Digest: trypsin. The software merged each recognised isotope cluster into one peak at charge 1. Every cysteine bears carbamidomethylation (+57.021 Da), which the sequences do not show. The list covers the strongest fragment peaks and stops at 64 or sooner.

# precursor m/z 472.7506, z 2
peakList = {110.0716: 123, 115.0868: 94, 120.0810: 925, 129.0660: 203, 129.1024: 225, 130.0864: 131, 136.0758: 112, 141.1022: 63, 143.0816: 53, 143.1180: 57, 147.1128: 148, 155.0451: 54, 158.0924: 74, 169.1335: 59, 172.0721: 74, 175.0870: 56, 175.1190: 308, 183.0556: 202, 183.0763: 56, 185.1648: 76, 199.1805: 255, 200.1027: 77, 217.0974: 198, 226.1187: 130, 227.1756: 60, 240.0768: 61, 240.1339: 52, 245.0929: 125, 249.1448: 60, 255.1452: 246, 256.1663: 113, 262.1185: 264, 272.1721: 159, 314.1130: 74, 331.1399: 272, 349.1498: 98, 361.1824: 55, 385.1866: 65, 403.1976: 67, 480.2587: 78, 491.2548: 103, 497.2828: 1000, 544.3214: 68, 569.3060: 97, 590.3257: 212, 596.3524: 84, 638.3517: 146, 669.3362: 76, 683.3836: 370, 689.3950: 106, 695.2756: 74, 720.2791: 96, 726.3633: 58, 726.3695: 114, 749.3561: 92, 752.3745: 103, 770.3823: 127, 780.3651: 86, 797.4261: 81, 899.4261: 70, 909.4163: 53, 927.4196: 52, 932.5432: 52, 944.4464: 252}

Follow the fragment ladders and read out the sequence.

The 2+ precursor ion, m/z 472.7506, has neutral mass 943.487 Da.

In the y series, reading runs from the C-terminus and begins at water plus a proton (19.018):
y1 175.1190: +156.1012 = R
y2 272.1721: +97.0531 = P
y4 497.2828: +225.1107 = perhaps P + Q (order unknown)
y5 596.3524: +99.0696 = V
y6 683.3836: +87.0312 = S
y7 797.4261: +114.0425 = N
The last y ion falls 147.07 short of MH+, which corresponds to F

With a proton (1.007) as the starting point, the b ladder from the N-terminus reads:
b2 262.1185: +261.1112 = perhaps F + N (order unknown)
b3 349.1498: +87.0313 = S
b ion 770.3823: +421.2325 = a gap (residues unknown)
Last b ion to whole peptide (MH+, less water): 156.10 = R

Result: FNSV<gap 225.1107>PR, incomplete where a mass is shown.

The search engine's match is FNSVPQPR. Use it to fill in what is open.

225.1107: PQ, 225.111 by calculation
The peptide's calculated mass is 943.488 Da.

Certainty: firm
Fragment annotation: y1 175.12, y2 272.17, y4 497.28, y4++ 249.14, y5 596.35, y6 683.38, y7 797.43, b2 262.12, b3 349.15, b7 770.38, y1-NH3 158.09, y2-NH3 255.15, y4-NH3 480.26, b2-NH3 245.09, b3-H2O 331.14, b7-H2O 752.37, int. PQ 226.12, F immonium 120.08